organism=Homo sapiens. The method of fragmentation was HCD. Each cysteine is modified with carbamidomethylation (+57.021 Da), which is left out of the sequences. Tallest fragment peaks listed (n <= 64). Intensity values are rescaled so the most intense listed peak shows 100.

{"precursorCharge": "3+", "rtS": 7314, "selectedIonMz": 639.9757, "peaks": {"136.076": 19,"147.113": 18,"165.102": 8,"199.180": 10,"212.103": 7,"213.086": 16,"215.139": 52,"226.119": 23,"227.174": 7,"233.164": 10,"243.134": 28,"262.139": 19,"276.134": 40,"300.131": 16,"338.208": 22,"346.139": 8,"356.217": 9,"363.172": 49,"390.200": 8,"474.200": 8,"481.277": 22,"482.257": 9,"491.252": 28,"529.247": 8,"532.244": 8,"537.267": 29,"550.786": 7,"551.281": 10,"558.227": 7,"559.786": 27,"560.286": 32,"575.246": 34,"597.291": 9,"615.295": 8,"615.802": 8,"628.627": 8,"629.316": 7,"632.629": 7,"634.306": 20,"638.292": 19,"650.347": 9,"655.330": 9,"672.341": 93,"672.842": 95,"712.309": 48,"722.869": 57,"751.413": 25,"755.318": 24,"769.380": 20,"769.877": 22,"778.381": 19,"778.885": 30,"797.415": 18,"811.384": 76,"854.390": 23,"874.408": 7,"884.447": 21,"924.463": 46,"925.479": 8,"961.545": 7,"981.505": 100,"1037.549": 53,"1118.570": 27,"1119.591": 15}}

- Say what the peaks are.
  y1	147.113
y2	262.139
b3	346.139
y3	390.200
b4	474.200
y8-18^2	482.257
y8^2	491.252
y4	537.267
y9-18^2	550.786
y9-17^2	551.281
b5-17	558.227
y9^2	559.786
y9^2 iso1	560.286
b5	575.246
y10-17^2	615.295
y10-17^2 iso1	615.802
precursor-17^3	634.306
y5	650.347
y11^2	672.341
y11^2 iso1	672.842
y12^2	722.869
y13-17^2	778.381
y13-17^2 iso1	778.885
y6	797.415
y7	884.447
y8	981.505
y9	1118.570

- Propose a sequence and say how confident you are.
  (pyro)-QSFQTPQHPSFLFQDK
Match confidence: 0.99
Close rivals: nothing close

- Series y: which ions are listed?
  y1, y2, y3, y4, y5, y6, y7, y8, y9, y11 and y12.

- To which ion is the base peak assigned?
  For m/z 981.505, the assignment is y8: the last 8 residues (PSFLFQDK), charge 1+.

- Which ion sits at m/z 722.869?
  The ion at m/z 722.869 is y12^2, corresponding to the last 12 residues (TPQHPSFLFQDK), charge 2+.